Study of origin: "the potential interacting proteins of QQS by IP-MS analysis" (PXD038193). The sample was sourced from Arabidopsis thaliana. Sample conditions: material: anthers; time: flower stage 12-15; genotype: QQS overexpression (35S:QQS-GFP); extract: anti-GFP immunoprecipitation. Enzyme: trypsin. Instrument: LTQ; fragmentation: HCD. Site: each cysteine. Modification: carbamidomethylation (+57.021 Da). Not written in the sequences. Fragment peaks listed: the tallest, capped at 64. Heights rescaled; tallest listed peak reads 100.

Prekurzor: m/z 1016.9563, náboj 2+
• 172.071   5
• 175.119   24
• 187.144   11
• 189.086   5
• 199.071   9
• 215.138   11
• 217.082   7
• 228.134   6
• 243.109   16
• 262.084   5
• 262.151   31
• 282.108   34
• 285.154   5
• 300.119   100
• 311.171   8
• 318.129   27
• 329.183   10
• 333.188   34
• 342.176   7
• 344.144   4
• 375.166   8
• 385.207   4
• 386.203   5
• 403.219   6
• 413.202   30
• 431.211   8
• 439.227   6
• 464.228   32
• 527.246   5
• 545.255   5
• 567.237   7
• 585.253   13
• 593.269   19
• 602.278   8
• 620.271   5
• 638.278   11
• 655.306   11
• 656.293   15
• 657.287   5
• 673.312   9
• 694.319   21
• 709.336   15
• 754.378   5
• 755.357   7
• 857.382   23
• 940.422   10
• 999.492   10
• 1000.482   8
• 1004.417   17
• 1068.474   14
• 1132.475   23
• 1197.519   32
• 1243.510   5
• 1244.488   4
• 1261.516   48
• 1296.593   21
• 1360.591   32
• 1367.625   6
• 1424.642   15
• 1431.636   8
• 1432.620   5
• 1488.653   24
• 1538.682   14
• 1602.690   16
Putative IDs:
1) DTTLNGAVEQM[Oxidation]YTEMASR, probability 0.99
Modified residues: oxidation on M11; Chemical formula: C82H133N23O33S2; Precursor mass error: +5.1 ppm; Explained intensity: 87%
Assigned peaks:
172.071	int(NG)
175.119	y1
187.144	int(TL-CO)
189.086	a2
199.071	b2-H2O
215.138	int(TL)
217.082	b2
228.134	int(LN)
243.109	int(NGA)
262.151	y2
285.154	int(LNG)
300.119	b3-H2O
311.171	int(TLN-H2O)
318.129	b3
329.183	int(TLN)
333.188	y3
342.176	int(NGAV)
386.203	int(TLNG)
403.219	a4
413.202	b4-H2O
431.211	b4
464.228	y4
527.246	b5-H2O
545.255	b5
585.253	b6-NH3
593.269	y5
602.278	b6
655.306	b7-H2O
656.293	b7-NH3
673.312	b7
694.319	y6
754.378	b8-H2O
755.357	b8-NH3
857.382	y7
940.422	y8-CH4SO
1004.417	y8
1068.474	y9-CH4SO
1132.475	y9
1197.519	y10-CH4SO
1243.510	y10-H2O
1244.488	y10-NH3
1261.516	y10
1296.593	y11-CH4SO
1360.591	y11
1367.625	y12-CH4SO
1424.642	y13-CH4SO
1431.636	y12
1488.653	y13
1538.682	y14-CH4SO
1602.690	y14